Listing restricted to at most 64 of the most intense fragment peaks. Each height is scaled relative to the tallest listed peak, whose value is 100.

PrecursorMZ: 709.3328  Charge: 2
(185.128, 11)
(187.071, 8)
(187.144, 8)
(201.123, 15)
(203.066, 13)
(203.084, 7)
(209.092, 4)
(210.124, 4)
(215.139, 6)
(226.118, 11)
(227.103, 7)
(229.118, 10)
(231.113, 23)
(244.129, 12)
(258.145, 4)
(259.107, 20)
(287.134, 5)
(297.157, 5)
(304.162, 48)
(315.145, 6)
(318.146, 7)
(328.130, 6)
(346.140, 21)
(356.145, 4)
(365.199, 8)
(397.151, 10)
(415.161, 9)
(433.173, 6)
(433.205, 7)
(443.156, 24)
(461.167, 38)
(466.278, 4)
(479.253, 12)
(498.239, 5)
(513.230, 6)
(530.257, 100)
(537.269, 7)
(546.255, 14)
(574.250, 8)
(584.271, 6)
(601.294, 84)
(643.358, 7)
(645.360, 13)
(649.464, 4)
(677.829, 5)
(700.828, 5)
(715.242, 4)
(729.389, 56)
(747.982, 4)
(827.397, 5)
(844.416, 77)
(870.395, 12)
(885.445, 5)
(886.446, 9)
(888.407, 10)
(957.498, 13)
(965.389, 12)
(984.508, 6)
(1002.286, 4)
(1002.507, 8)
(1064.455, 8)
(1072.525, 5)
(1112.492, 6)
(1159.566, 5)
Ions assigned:
201.12  internal DI-CO
203.07  internal SD
209.09  internal PE-H2O
227.10  internal PE
229.12  internal DI
231.11  a2
244.13  internal DK
259.11  b2
287.13  y2-NH3
304.16  y2
318.15  a3
328.13  b3-H2O
346.14  b3
356.15  internal PEE
365.20  y6++
433.17  a4
433.21  y3
443.16  b4-H2O
461.17  b4
479.25  y8++
513.23  y4-NH3
530.26  y4
546.26  a5
574.25  b5
584.27  y5-NH3
601.29  y5
729.39  y6
827.40  y7-NH3
844.42  y7
870.40  b8-H2O
888.41  b8
957.50  y8
1072.53  y9
1159.57  y10
Suggested sequence: (-18.01)-EFSDIDKAPEER
Probability correct: 75%
Other candidates: something else, 25%

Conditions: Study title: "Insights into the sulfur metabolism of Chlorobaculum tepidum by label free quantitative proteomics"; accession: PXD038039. The analysed material came from Chlorobaculum tepidum TLS. Experimental condition: material: whole cell lysate; time: 40 hours post incubation. The proteins had been digested by trypsin. Fragmentation type: HCD.